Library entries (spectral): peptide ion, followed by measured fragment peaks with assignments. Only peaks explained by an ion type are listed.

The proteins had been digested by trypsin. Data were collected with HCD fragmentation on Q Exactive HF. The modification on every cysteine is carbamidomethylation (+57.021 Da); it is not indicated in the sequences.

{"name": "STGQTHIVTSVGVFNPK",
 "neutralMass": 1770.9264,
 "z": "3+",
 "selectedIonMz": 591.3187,
 "productMz": [161.092, 189.088, 228.096, 244.166, 505.278, 612.279, 661.369, 725.358, 760.435, 783.917, 792.433, 824.431, 847.470, 907.461, 948.520, 994.495, 1047.588],
 "relInt": [38, 30, 8, 43, 25, 18, 100, 22, 21, 12, 24, 20, 14, 10, 27, 12, 18],
 "label": ["a2", "b2", "b3-H2O", "y2", "y4", "b6", "y6", "b7", "y7", "y15-NH3²⁺", "y15²⁺", "b8", "y8", "b9-H2O", "y9", "b10-H2O", "y10"]}
ID confidence: secure

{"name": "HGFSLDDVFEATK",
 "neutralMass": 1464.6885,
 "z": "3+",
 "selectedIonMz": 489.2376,
 "productMz": [173.129, 195.088, 201.123, 230.150, 231.061, 248.161, 249.124, 277.119, 319.200, 324.147, 342.158, 348.156, 411.178, 429.186, 448.243, 514.278, 524.260, 542.276, 595.311, 657.300, 694.380, 754.320, 772.327, 809.413],
 "relInt": [7, 19, 11, 8, 15, 24, 11, 15, 29, 14, 17, 8, 19, 31, 30, 6, 13, 22, 100, 17, 18, 13, 82, 11],
 "label": ["int. SL-CO", "b2", "int. SL", "y2-H2O", "int. DD", "y2", "int. FE-CO", "int. FE", "y3", "b3-H2O", "b3", "int. FEA", "b4-H2O", "b4", "y4", "a5", "b5-H2O", "b5", "y5", "b6", "y6", "b7-H2O", "b7", "y7"]}
ID confidence: secure

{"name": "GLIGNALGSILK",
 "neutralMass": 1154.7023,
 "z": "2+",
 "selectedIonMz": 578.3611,
 "productMz": [129.102, 130.087, 143.118, 147.114, 171.113, 185.127, 243.107, 260.199, 284.195, 285.157, 517.338, 630.423, 701.456, 815.502, 855.495, 856.494, 872.523, 985.608],
 "relInt": [12, 10, 53, 14, 29, 7, 11, 12, 7, 8, 25, 32, 26, 25, 9, 9, 100, 23],
 "label": ["y1-H2O", "y1-NH3", "a2", "y1", "b2", "int. AL", "int. GNA", "y2", "b3", "int. IGN", "y5", "y6", "y7", "y8", "y9-NH3", "y9-NH3 M+1", "y9", "y10"]}
ID confidence: secure

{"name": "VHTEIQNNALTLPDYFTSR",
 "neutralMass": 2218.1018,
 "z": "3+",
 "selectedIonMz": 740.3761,
 "productMz": [213.087, 229.094, 237.135, 443.211, 460.217, 467.229, 468.731, 495.245, 495.743, 504.255, 510.264, 562.289, 580.310, 602.809, 611.307, 673.333, 708.373, 788.359, 822.414, 885.413, 936.468, 990.473, 998.503, 1007.496, 1099.549, 1120.581, 1194.613, 1203.629, 1204.608, 1212.626, 1283.681],
 "relInt": [6, 6, 11, 22, 7, 4, 13, 6, 6, 17, 4, 3, 10, 5, 4, 24, 9, 9, 9, 100, 9, 5, 11, 20, 36, 6, 6, 11, 10, 14, 4],
 "label": ["int. PD", "int. NN", "b2", "y7²⁺", "b8-NH3²⁺", "b4", "b8²⁺", "b9-H2O²⁺", "b9-NH3²⁺", "b9²⁺", "y4", "b5-H2O", "b5", "b11-NH3²⁺", "b11²⁺", "y5", "b6", "y6", "b7", "y7", "b8", "b9-NH3", "y8", "b9", "y9", "b10", "y10-H2O", "b11-H2O", "b11-NH3", "y10", "y11"]}
ID confidence: secure